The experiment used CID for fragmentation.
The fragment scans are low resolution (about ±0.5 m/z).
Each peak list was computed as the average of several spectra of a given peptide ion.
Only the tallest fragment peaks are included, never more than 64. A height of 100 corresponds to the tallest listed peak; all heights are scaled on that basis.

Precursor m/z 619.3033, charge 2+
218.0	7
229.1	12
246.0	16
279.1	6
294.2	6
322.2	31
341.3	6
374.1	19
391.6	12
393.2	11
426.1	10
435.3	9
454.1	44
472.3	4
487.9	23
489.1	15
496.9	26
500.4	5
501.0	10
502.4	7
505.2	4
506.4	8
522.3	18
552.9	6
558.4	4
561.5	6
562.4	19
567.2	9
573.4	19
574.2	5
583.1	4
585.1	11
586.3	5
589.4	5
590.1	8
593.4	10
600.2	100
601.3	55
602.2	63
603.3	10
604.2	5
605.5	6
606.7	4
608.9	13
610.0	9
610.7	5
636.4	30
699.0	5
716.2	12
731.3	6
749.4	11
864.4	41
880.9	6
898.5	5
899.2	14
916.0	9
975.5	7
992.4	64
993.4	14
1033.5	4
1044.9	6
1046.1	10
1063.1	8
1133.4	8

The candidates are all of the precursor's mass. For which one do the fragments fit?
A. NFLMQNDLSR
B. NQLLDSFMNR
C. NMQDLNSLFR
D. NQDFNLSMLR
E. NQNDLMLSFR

C = NMQDLNSLFR.

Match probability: 0.99
Peak annotations: 992.4 (y8), 602.2 (b5), 864.4 (y7), 322.2 (y2), 636.4 (y5), 496.9 (y8++), 487.9 (y8-H2O++), 374.1 (b3), 562.4 (y9++), 522.3 (y4), 246.0 (b2), 489.1 (b4), 993.4 (y8 13C), 229.1 (b2-NH3), 716.2 (b6), 749.4 (y6), 585.1 (b5-NH3), 603.3 (b5 13C), 435.3 (y3), 975.5 (y8-NH3), 218.0 (a2), 731.3 (y6-H2O), 898.5 (b8-H2O), 505.2 (y4-NH3)